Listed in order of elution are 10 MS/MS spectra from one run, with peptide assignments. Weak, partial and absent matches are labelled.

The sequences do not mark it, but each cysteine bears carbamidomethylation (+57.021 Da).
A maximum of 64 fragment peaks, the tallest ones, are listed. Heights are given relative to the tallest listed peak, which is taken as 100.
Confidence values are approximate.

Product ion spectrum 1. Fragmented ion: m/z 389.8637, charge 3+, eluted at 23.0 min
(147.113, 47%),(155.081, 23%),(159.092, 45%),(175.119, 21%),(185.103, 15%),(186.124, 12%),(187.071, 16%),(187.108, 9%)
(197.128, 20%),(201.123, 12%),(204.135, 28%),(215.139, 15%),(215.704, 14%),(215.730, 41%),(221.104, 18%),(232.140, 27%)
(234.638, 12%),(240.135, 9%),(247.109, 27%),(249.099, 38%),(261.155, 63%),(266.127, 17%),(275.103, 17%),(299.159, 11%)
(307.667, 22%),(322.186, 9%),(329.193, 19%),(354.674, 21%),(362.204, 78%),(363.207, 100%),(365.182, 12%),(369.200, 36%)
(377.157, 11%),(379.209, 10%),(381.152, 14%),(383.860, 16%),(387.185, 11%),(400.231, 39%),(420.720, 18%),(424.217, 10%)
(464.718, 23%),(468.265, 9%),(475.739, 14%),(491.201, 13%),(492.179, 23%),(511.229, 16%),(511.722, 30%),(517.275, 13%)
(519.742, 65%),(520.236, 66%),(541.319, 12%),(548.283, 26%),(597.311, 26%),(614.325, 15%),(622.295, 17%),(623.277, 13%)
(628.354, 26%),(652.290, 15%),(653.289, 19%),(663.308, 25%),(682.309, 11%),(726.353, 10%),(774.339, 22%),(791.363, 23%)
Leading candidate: QAELEEVHGR
Conf.: firm
Elemental formula: C48H78N16O18; Precursor mass error: +1.1 ppm; Share of listed intensity explained: 16%; From protein: Centrosomal protein 131 (CEP131, A0A3Q1M407); Measured neutral mass: 1166.569 Da; Order not fixed by the main ion series: Q1-L4
Fragment ions:
- 175.119: y1
- 185.103: y3++
- 232.140: y2
- 234.638: y4++
- 299.159: y5++
- 354.674: y6-H2O++
- 369.200: y3
- 383.860: precursor-H2O+++
- 424.217: b4-H2O
- 468.265: y4
- 475.739: y8-H2O++
- 597.311: y5
- 682.309: b6-H2O
- 726.353: y6

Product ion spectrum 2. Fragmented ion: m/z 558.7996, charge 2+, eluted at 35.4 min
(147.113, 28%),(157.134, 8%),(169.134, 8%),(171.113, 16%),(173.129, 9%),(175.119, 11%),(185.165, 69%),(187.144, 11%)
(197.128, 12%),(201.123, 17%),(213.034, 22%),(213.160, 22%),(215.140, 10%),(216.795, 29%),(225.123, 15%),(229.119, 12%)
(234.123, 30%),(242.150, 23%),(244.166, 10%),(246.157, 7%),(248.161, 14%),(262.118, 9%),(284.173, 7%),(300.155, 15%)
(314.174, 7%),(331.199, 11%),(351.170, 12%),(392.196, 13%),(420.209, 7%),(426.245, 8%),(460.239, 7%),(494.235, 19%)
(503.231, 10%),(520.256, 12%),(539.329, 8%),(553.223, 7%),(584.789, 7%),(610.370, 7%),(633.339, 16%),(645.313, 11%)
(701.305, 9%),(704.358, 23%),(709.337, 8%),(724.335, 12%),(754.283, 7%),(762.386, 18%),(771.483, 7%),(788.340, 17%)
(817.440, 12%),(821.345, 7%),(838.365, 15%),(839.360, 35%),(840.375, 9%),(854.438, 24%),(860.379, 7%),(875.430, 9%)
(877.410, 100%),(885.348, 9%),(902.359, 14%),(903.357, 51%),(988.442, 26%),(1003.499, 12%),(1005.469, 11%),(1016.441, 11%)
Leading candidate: LGELGVQGDTK
Conf.: good
Elemental formula: C47H81N13O18; Precursor mass error: +2.1 ppm; Share of listed intensity explained: 12%; From protein: Microtubule crosslinking factor 1 (MTCL1, A0A3Q1MSA9); Measured neutral mass: 1115.585 Da; Order not fixed by the main ion series: G5-Q7, G8-D9
Fragment ions:
- 147.113: y1
- 171.113: b2
- 248.161: y2
- 300.155: b3
- 420.209: y4
- 704.358: y7
- 817.440: y8
- 1003.499: y10

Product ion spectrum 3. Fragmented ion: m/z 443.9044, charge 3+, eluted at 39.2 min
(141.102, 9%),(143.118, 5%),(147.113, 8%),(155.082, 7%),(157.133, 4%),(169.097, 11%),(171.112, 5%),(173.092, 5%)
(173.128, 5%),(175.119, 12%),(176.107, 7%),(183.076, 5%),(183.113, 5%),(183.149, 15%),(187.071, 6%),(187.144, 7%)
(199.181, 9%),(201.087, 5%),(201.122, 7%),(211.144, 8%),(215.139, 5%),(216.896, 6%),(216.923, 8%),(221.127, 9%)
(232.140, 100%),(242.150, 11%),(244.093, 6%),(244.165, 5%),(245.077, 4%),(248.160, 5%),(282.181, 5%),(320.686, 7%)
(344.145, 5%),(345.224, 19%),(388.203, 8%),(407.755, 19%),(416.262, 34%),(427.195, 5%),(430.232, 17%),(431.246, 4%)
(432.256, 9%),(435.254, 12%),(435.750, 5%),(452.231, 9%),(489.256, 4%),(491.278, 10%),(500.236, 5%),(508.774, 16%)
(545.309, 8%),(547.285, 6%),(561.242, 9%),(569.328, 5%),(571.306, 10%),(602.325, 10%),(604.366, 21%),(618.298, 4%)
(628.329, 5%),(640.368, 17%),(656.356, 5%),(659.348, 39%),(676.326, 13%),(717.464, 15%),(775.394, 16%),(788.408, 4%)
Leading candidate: EALLQVEDERK
Conf.: good
Elemental formula: C56H96N16O21; Precursor mass error: -1.7 ppm; Share of listed intensity explained: 14%; From protein: Myosin-11 (MYH11, A0A3Q1LWN6); Measured neutral mass: 1328.691 Da; Order not fixed by the main ion series: E1-A2, E9-R10
Fragment ions:
- 147.113: y1
- 173.092: a2
- 183.076: b2-H2O
- 201.087: b2
- 388.203: y6++
- 432.256: y3
- 452.231: y7++
- 508.774: y8++
- 547.285: y4
- 676.326: y5
- 775.394: y6
Looks chimeric with: VKVDEVGGEALGR, charge 3, m/z 443.58; its peaks: y1 175.119, y2 232.140, y3 345.224, y4 416.262, y5 545.309, b5 571.306, y6 602.325, y7 659.348

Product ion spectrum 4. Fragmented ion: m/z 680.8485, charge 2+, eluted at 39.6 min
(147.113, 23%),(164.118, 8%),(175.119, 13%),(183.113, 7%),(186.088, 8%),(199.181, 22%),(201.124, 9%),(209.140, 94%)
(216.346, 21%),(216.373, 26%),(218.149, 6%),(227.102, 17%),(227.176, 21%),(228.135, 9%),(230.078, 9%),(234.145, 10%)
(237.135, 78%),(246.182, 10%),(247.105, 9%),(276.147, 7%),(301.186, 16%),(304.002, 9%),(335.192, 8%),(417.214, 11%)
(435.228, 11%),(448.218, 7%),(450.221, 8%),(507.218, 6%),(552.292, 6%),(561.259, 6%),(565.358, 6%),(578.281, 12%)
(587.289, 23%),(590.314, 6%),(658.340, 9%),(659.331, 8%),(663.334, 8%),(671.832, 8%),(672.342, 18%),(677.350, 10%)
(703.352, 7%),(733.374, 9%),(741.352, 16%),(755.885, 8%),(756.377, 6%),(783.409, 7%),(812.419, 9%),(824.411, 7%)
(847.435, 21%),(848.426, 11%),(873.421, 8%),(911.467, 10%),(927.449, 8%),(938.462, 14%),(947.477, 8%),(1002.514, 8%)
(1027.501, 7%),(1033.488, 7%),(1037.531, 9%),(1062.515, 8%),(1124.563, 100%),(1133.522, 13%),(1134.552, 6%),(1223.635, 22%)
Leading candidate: HVSVNFVQDTSK
Conf.: firm
Elemental formula: C59H93N17O20; Precursor mass error: +3.1 ppm; Share of listed intensity explained: 49%; From protein: Tensin 3 (TNS3, A0A3Q1MGZ2); Measured neutral mass: 1359.682 Da; Order not fixed by the main ion series: none
Fragment ions:
- 147.113: y1
- 209.140: a2
- 228.135: int(VQ)
- 234.145: y2
- 237.135: b2
- 335.192: y3
- 448.218: int(SVNF)
- 450.221: y4
- 561.259: y5-NH3
- 578.281: y5
- 659.331: y6-H2O
- 672.342: precursor-NH3++
- 677.350: y6
- 783.409: b7
- 824.411: y7
- 911.467: b8
- 938.462: y8
- 1037.531: y9
- 1124.563: y10
- 1223.635: y11

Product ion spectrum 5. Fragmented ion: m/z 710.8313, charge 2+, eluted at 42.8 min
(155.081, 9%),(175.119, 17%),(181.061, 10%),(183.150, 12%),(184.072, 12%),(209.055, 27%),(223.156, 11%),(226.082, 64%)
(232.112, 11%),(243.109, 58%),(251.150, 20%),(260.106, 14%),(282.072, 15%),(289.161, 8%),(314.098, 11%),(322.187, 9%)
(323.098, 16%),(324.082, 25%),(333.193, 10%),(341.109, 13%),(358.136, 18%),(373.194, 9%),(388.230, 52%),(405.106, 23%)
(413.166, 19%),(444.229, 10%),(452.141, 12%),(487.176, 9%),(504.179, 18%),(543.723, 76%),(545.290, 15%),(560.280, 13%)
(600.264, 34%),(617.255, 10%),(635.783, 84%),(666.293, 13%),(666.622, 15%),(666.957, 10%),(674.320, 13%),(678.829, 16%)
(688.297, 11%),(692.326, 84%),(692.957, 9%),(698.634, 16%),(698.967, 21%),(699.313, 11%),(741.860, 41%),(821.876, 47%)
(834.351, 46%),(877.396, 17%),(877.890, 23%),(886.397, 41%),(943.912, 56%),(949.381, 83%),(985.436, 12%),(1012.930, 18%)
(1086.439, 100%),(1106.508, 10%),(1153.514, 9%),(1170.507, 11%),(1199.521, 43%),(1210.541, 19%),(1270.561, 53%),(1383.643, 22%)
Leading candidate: HLNTEDM(ox)EIFR
Conf.: good
Elemental formula: C60H93N17O21S; Precursor mass error: +2.0 ppm; Share of listed intensity explained: 6%; From protein: Signal transducer and activator of transcription (STAT2, E1B8Z4); Measured neutral mass: 1419.648 Da; Order not fixed by the main ion series: H1-L2, N3-I9
Fragment ions:
- 175.119: y1
- 223.156: a2
- 251.150: b2
- 322.187: y2
- 678.829: precursor-CH4SO++
- 1106.508: y9-CH4SO
- 1170.507: y9

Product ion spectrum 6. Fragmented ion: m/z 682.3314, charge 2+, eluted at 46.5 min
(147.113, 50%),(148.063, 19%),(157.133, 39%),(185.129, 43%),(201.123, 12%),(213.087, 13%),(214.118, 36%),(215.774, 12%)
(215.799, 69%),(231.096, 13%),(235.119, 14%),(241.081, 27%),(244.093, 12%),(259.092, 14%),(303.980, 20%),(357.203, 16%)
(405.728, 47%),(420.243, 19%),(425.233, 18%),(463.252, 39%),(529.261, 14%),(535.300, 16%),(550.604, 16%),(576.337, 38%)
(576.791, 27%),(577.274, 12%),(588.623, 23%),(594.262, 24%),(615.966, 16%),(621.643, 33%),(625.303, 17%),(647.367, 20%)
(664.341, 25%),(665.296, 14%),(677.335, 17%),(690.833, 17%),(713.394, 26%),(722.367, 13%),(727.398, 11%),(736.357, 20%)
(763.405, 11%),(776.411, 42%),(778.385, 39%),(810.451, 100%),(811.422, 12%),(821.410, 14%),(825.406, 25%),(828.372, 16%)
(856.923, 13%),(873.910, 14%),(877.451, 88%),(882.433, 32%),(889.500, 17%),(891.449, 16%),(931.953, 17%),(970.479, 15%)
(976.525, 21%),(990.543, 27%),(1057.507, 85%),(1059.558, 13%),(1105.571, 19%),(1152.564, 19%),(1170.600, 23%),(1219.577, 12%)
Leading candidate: EEESLENISSVK
Conf.: good
Elemental formula: C56H94N14O25; Precursor mass error: -2.4 ppm; Share of listed intensity explained: 15%; From protein: Rab3 GTPase-activating protein catalytic subunit (RAB3GAP1, A0A3Q1MFP2); Measured neutral mass: 1362.648 Da; Order not fixed by the main ion series: N7-I8, S9-V11
Fragment ions:
- 147.113: y1
- 231.096: a2
- 241.081: b2-H2O
- 259.092: b2
- 420.243: y4
- 647.367: y6
- 776.411: y7
- 889.500: y8
- 976.525: y9
- 1105.571: y10

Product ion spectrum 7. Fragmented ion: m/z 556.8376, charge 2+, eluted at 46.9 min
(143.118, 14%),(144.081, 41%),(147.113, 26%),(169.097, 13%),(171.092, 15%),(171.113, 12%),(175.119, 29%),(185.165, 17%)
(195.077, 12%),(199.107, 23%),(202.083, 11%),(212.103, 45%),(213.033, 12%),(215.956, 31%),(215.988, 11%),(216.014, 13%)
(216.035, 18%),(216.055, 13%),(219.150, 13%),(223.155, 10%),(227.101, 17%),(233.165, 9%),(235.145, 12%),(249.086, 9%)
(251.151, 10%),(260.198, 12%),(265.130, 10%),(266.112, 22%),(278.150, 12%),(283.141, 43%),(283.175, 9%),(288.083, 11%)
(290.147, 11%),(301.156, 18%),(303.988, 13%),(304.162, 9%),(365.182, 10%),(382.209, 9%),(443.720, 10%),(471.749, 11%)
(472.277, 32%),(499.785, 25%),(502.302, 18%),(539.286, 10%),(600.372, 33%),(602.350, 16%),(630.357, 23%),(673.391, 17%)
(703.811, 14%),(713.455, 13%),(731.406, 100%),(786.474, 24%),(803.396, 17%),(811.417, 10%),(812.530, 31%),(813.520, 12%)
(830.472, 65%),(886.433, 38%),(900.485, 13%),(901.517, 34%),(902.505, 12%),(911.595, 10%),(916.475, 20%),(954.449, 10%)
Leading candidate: NSVVIPDLKK
Conf.: firm
Elemental formula: C50H89N13O15; Precursor mass error: +0.5 ppm; Share of listed intensity explained: 16%; From protein: Roundabout guidance receptor 1 (ROBO1, A0AAA9SYD9); Measured neutral mass: 1111.661 Da; Order not fixed by the main ion series: N1-S2, P6-K9
Fragment ions:
- 147.113: y1
- 202.083: b2
- 283.141: b3-H2O
- 301.156: b3
- 382.209: b4-H2O
- 600.372: y5
- 713.455: y6
- 812.530: y7
- 911.595: y8

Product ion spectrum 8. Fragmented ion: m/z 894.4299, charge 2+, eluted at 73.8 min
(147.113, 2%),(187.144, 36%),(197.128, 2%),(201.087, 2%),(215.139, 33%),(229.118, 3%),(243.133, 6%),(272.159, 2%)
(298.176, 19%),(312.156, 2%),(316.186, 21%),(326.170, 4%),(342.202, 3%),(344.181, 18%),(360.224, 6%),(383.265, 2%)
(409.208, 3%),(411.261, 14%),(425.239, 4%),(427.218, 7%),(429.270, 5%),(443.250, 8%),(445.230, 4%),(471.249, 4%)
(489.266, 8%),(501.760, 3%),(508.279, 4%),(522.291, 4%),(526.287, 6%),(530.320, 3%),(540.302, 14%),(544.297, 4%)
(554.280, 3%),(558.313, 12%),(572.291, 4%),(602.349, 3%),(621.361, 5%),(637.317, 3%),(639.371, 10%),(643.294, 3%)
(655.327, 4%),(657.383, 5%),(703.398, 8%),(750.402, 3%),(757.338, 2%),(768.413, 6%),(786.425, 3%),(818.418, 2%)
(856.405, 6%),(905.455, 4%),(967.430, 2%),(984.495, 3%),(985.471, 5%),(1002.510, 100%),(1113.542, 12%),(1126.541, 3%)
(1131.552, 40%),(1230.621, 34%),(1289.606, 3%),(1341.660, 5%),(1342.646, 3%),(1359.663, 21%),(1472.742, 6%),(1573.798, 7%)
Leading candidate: EAVQAYSEFLM(ox)TSAPK
Conf.: good
Elemental formula: C79H122N18O27S; Precursor mass error: +0.3 ppm; Share of listed intensity explained: 6%; From protein: Scavenger receptor class B member 1 (SCARB1, O18824); Measured neutral mass: 1786.845 Da; Order not fixed by the main ion series: E1-A2, V3-A5, S7-P15
Fragment ions:
- 147.113: y1
- 201.087: b2
- 272.159: a3
- 298.176: y3-NH3
- 1126.541: y10
- 1289.606: y11
- 1342.646: y12-H2O
Looks chimeric with: TITLEVEPSDTIENVK, charge 2, m/z 894.47; its peaks: b2 215.139, b3 316.186, y3 360.224, b4 429.270, y4 489.266, b5 558.313, y5 602.349, b6 657.383, y6 703.398, b7 786.425, y8 905.455, y9 1002.510, y10 1131.552, y11 1230.621, y12 1359.663, y13 1472.742, y14 1573.798

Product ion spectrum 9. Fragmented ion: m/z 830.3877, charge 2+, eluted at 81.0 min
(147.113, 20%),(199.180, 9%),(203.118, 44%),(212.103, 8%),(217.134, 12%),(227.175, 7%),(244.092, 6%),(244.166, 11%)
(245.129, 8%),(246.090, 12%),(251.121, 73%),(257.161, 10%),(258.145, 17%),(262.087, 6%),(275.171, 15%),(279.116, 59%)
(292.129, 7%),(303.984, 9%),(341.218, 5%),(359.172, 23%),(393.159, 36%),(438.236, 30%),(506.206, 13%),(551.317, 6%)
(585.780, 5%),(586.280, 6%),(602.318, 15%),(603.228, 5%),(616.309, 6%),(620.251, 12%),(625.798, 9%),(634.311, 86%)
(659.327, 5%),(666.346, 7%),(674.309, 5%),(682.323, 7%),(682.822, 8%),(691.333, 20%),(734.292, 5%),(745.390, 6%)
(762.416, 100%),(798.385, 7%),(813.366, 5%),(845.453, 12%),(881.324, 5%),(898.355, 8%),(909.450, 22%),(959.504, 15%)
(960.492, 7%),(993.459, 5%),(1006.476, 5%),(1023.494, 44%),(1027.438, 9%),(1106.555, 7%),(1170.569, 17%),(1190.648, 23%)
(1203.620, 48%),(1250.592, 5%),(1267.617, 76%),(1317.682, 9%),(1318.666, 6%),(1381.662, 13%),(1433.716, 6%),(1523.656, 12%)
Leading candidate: FMNPFNM(ox)PNLYQK
Conf.: firm
Elemental formula: C76H110N18O20S2; Precursor mass error: +1.4 ppm; Share of listed intensity explained: 79%; Measured neutral mass: 1658.761 Da; Order not fixed by the main ion series: F1-M2, P8-N9
Fragment ions:
- 147.113: y1
- 212.103: int(NP)
- 217.134: int(PF-CO)
- 245.129: int(PF)
- 246.090: int(MN)
- 251.121: a2
- 257.161: y2-H2O
- 258.145: y2-NH3
- 262.087: int(NM(ox))
- 275.171: y2
- 279.116: b2
- 292.129: int(YQ)
- 359.172: int(NPF)
- 393.159: b3
- 438.236: y3
- 506.206: int(PFNM(ox))
- 551.317: y4
- 585.780: y9++
- 586.280: y9++ M+1
- 616.309: int(PNLYQ)
- 620.251: b5-NH3
- 625.798: y10-NH3++
- 634.311: y10++
- 682.822: y11-NH3++
- 691.333: y11++
- 734.292: b6-NH3
- 745.390: y6-NH3
- 762.416: y6
- 798.385: precursor-CH4SO++
- 845.453: y7-CH4SO
- 881.324: b7-NH3
- 898.355: b7
- 909.450: y7
- 1006.476: y8-NH3
- 1023.494: y8
- 1170.569: y9
- 1203.620: y10-CH4SO
- 1250.592: y10-NH3
- 1267.617: y10
- 1381.662: y11

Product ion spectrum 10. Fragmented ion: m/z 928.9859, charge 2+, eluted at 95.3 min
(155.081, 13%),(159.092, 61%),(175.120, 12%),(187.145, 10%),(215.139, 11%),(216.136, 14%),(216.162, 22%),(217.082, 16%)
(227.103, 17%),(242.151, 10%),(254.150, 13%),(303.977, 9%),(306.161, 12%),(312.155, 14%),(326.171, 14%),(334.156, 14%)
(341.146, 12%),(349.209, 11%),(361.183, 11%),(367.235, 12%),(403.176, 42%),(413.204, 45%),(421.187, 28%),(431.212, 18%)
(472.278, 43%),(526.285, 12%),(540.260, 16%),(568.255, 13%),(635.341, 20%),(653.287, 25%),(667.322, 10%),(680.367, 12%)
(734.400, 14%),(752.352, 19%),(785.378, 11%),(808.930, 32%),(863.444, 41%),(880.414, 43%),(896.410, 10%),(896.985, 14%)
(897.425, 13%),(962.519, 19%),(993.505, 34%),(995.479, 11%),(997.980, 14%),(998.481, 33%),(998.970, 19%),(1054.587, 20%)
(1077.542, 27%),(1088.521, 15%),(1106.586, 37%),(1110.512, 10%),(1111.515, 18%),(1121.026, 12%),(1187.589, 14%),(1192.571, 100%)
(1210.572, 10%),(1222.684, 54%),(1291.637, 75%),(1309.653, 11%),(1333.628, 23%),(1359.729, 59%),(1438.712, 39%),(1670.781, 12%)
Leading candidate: LSGVMM(ox)PAPIQDLEALR
Conf.: tentative
Competing matches: LSGVM(ox)MPAPIQDLEALR, speculative
These differ only in where the modification sits.
Measured neutral mass: 1855.957 Da
Fragment ions for the leading candidate:
- 175.120: y1
- 785.378: b8-H2O
- 863.444: y16-H2O++
- 896.985: precursor-CH4SO++
- 1054.587: y9
- 1222.684: y11
Looks chimeric with: DTLTISGTPEVTCVVVDVGHDDPEVK, charge 3, m/z 928.12; its peaks: b2 217.082, b4 431.212, y4 472.278, y8 896.410, y9 995.479, y10 1110.512

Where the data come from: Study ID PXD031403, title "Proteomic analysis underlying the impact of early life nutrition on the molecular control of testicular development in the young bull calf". Species sampled: Bos taurus. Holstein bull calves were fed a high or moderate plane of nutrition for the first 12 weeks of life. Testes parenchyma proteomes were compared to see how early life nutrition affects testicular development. The sample: material: testes parenchyma. Digestion enzyme: trypsin. Fragmentation was carried out by HCD, with Q Exactive as the instrument.